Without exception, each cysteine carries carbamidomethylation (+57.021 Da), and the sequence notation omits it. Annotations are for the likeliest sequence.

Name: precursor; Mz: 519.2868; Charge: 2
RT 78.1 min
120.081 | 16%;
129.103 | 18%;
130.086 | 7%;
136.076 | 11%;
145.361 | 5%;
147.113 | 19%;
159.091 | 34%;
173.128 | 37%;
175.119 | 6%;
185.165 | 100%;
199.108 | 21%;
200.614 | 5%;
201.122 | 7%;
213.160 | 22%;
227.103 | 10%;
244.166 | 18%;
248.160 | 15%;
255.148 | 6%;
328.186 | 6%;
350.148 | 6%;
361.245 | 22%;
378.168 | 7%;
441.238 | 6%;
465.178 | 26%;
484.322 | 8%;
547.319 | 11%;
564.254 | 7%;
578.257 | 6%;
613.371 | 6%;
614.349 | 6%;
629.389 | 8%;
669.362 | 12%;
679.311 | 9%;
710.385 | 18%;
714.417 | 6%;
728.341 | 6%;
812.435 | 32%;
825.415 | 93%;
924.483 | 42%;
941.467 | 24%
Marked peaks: a2 = 185.165 | y6 = 825.415 | y7 = 924.483 | Imm-W = 159.091 | internal-DYW = 465.178 | y3 = 361.245 | b2 = 213.160 | y1 = 147.113 | y1-H2O = 129.103 | y5 = 710.385 | y2 = 248.160 | Imm-Y = 136.076 | y4 = 547.319 | y1-NH3 = 130.086 | internal-VDY = 378.168 | internal-DYWL = 578.257 | b3 = 328.186 | internal-YW = 350.148
ID: IVDYWLTK
Assignment confidence: 0.99
Next best: none close
Modifications: none
Elemental formula: C51H76N10O13
Calculated mass: 1036.5593 Da
Error: -0.3 ppm
Explained intensity: 64%
Backbone bonds with an ion: 7 of 7

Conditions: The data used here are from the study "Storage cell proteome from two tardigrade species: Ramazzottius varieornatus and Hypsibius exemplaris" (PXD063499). The study covers Ramazzottius varieornatus and Hypsibius exemplaris. Recorded for this sample: material: storage cells; treatment: starved 48 h. The proteins were cleaved with trypsin. The mass spectrometer used was Orbitrap Exploris 480, with HCD as the fragmentation method.